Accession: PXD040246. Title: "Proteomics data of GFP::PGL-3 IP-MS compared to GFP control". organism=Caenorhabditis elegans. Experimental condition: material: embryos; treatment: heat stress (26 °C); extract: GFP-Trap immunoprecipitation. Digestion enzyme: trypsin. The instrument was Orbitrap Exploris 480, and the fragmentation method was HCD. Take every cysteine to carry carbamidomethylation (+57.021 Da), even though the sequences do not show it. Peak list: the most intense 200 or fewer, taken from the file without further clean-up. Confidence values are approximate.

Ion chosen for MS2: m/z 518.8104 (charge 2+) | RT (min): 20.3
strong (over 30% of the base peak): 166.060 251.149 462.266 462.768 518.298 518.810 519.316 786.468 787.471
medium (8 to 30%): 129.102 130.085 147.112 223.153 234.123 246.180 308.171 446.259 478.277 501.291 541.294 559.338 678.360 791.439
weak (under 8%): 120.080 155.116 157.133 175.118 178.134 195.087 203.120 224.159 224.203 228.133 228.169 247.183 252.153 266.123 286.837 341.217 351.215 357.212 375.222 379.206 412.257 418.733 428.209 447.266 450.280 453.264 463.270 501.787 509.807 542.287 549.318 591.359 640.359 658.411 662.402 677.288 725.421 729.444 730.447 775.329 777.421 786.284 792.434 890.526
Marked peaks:
m/z 129.102: y1-H2O
m/z 130.085: y1-NH3
m/z 147.112: y1
m/z 195.087: int(HG)
m/z 223.153: a2
m/z 224.159: a2 M+1
m/z 228.133: int(GAV)
m/z 228.169: y2-H2O
m/z 246.180: y2
m/z 247.183: y2 M+1
m/z 251.149: b2
m/z 252.153: b2 M+1
m/z 266.123: int(HGA)
m/z 308.171: b3
m/z 341.217: int(GAVI)
m/z 351.215: a4
m/z 357.212: y3-H2O
m/z 375.222: y3
m/z 379.206: b4
m/z 446.259: y4
m/z 447.266: y4 M+1
m/z 450.280: a5
m/z 453.264: y9-H2O^2
m/z 462.266: y9^2
m/z 462.768: y9^2 M+1
m/z 463.270: y9^2 M+2
m/z 478.277: b5
m/z 509.807: prec-H2O^2
m/z 518.810: prec^2
m/z 519.316: prec^2 M+1
m/z 559.338: y5
m/z 591.359: b6
m/z 658.411: y6
m/z 662.402: b7
m/z 729.444: y7
m/z 730.447: y7 M+1
m/z 786.468: y8
m/z 787.471: y8 M+1
m/z 791.439: b8
Leading candidate: IHGAVIAEVK (firm, 99%)
Error: -1.4 ppm
Cleavages seen: 9 of 9
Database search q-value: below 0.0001
Protein's organism: Caenorhabditis elegans
Measured neutral mass: 1035.606 Da
Residues whose order the peaks leave open: none